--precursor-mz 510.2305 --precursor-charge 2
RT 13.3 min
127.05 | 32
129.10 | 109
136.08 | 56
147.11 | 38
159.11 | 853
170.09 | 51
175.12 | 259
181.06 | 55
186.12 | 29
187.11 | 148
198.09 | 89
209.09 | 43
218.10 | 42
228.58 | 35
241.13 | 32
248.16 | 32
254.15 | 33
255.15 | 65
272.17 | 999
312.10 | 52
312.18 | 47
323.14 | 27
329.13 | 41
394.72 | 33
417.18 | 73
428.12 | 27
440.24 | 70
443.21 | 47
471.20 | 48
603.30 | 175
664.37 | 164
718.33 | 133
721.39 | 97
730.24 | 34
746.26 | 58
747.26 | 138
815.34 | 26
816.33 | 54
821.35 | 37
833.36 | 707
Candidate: SVDDYQHR
Certainty: 0.99
Monoisotopic mass: 1018.4468 Da | Precursor error: -0.4 ppm | Intensity explained: 51% | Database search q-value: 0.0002 | Protein: Centrosomal protein of 135 kDa (CEP135, Q66GS9)
Explained peaks: [(136.08, "Imm-Y"), (159.11, "a2"), (175.12, "y1"), (187.11, "b2"), (312.18, "y2"), (417.18, "y6^2"), (440.24, "y3"), (603.30, "y4"), (718.33, "y5"), (815.34, "y6-H2O"), (816.33, "y6-NH3"), (833.36, "y6")]

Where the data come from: In terms of species, the sample is from Homo sapiens. Sample details: material: stress granule immunoprecipitate; genotype: FUS wild type; treatment: anti-GFP pull-down (GFP-G3BP1); stress: sodium arsenite 0.5 mM. The proteins underwent trypsin digestion. Which instrument and fragmentation? Orbitrap Exploris 480 and HCD.